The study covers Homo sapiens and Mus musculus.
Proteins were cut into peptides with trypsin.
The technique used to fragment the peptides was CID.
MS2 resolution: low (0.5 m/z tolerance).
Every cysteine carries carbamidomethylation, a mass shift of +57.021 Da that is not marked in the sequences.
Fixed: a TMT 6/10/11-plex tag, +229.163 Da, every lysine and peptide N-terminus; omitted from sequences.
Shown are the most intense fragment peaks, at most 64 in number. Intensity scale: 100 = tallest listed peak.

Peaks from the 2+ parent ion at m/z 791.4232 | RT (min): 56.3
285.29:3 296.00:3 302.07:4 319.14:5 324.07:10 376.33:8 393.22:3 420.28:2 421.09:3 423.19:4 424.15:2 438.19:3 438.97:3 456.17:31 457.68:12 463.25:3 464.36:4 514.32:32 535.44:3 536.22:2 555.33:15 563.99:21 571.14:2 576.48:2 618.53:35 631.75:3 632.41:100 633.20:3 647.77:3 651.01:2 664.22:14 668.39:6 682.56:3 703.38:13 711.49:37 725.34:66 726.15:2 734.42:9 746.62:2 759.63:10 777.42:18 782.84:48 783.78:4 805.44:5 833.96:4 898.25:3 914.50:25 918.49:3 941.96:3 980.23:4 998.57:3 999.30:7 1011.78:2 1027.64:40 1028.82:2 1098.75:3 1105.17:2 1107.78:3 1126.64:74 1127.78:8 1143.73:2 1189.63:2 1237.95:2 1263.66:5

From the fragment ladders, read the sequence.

The precursor at m/z 791.4232, charge 2+, has a neutral mass of 1580.832 Da.

The y series is read from the C-terminus and starts from water plus a proton (19.018):
y2 319.14: +300.12 = a gap (could be H + Y, or N + W, in either order)
y3 456.17: +137.03 = H
y4 555.33: +99.16 = V
y5 668.39: +113.06 = L/I
y6 805.44: +137.05 = H
y7 918.49: +113.05 = L/I
y(n) 1189.63: +271.14 = a gap (could be D + R, in either order)
The whole peptide (MH+) lies 392.21 above the last y ion, matching Y with the terminal +229.16

b series | from N-terminus | start H+ (1.007):
b1 393.22: +392.21 = Y with the terminal +229.16
b2 464.36: +71.14 = A
b3 535.44: +71.08 = A
b4 664.22: +128.78 = E
b5 777.42: +113.20 = L/I
b6 914.50: +137.08 = H
b7 1027.64: +113.14 = L/I
b8 1126.64: +99.00 = V
b9 1263.66: +137.02 = H
The gap from the last b ion to the whole peptide (MH+, less water) is 300.17, which corresponds to a gap (could be H + Y, or N + W, in either order)

Together the steps give YAAELHLVH{300.12}, with each open stretch written as its mass. Leu and Ile weigh the same, so both are written L.

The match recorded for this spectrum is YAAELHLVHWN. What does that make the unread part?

300.12: WN, 300.122 by calculation
Total: 1580.830 Da calculated, 1580.832 Da from the precursor.

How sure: very strong
Peak identities: 302.07 [y2-NH3] | 319.14 [y2] | 393.22 [b1] | 438.19 [y3-H2O] | 456.17 [y3] | 457.68 [b6^2+] | 464.36 [b2] | 514.32 [b7^2+] | 535.44 [b3] | 555.33 [y4] | 563.99 [b8^2+] | 632.41 [b9^2+] | 664.22 [b4] | 668.39 [y5] | 725.34 [b10^2+] | 777.42 [b5] | 782.84 [prec-H2O^2+] | 805.44 [y6] | 914.50 [b6] | 918.49 [y7] | 1027.64 [b7] | 1028.82 [b7 M+1] | 1126.64 [b8] | 1127.78 [b8 M+1] | 1189.63 [y10] | 1263.66 [b9]